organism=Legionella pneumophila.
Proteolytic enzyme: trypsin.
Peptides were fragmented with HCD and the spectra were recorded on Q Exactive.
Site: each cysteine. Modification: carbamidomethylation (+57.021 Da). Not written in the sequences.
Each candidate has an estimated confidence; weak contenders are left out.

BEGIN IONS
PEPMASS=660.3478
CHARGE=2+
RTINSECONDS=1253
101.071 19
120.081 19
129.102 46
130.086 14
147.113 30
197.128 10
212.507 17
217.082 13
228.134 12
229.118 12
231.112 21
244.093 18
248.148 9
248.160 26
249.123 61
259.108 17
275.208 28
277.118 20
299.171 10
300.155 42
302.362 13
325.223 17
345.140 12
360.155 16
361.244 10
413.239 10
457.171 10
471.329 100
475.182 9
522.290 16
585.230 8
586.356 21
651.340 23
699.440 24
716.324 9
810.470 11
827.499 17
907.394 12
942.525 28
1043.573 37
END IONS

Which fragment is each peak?
471.329  y4
249.123  a2
129.102  y1-H2O
1043.573  y9
147.113  y1
275.208  y2
942.525  y8
699.440  y6
651.340  precursor-H2O^2+
586.356  y5
277.118  b2
101.071  imm(Q)
120.081  imm(F)
244.093  internal DQ
325.223  internal PVK
827.499  y7
259.108  b2-H2O
360.155  b3-H2O
522.290  y9^2+
130.086  y1-NH3
217.082  internal TD
345.140  internal TDQ
229.118  internal LD
810.470  y7-NH3
197.128  internal PV
475.182  b4-H2O
716.324  b6-H2O

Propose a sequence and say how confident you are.
1. EFTDQLDPVKK	0.99

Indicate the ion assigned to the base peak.
The peak at m/z 471.329 is y4: the last 4 residues (PVKK), charge 1+.

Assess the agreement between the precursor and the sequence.
The error is +3.2 ppm relative to the theoretical m/z of 660.3457.

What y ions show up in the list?
y1, y2, y4, y5, y6, y7, y8 and y9.

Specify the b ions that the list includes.
b2.